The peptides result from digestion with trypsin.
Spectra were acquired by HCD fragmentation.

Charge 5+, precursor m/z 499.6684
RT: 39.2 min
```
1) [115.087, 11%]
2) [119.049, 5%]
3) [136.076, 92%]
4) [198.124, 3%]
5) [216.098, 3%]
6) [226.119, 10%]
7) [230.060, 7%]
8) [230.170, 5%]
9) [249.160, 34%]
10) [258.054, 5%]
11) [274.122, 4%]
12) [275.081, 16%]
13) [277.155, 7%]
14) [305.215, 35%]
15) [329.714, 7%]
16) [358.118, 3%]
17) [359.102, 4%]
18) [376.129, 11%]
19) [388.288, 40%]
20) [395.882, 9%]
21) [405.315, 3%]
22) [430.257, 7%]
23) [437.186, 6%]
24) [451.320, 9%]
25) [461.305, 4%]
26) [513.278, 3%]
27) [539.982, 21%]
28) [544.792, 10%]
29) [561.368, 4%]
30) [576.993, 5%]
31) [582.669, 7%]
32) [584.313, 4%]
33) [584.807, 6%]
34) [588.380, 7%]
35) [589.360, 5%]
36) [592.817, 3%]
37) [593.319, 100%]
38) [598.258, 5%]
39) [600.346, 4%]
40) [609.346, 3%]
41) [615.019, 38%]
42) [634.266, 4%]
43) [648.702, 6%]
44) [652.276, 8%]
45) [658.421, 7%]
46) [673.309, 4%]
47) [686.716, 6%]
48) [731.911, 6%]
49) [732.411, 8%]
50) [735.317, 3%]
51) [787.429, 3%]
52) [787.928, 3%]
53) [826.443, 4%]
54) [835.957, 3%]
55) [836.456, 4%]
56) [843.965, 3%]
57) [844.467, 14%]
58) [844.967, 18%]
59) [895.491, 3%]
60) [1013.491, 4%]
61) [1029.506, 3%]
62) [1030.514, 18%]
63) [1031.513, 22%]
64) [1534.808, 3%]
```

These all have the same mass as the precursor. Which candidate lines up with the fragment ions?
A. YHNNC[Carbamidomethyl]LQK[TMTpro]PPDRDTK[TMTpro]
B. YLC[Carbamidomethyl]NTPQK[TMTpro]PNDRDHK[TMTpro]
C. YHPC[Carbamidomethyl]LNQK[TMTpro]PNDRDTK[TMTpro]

YLC[Carbamidomethyl]NTPQK[TMTpro]PNDRDHK[TMTpro], candidate B.

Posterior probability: 99%
Fragment annotation: 136.076 -> immonium Y; 198.124 -> internal-PQ-28; 216.098 -> internal-NT; 226.119 -> internal-PQ; 249.160 -> a2; 274.122 -> internal-LC[Carbamidomethyl]; 275.081 -> internal-C[Carbamidomethyl]N; 277.155 -> b2; 305.215 -> cleaved tag; 358.118 -> internal-C[Carbamidomethyl]NT-18; 376.129 -> internal-C[Carbamidomethyl]NT; 395.882 -> y7^3; 430.257 -> y4^2; 437.186 -> b3; 451.320 -> y1; 539.982 -> y8^3; 544.792 -> y6^2; 561.368 -> internal-QK[TMTpro]; 582.669 -> y9^3; 584.313 -> y7-18^2; 584.807 -> y7-17^2; 588.380 -> y2; 593.319 -> y7^2; 598.258 -> internal-PNDRD; 615.019 -> y10^3; 634.266 -> b5-18; 648.702 -> y11^3; 652.276 -> b5; 658.421 -> internal-PQK[TMTpro]; 686.716 -> y12^3; 735.317 -> internal-PNDRDH; 1013.491 -> b14-18^2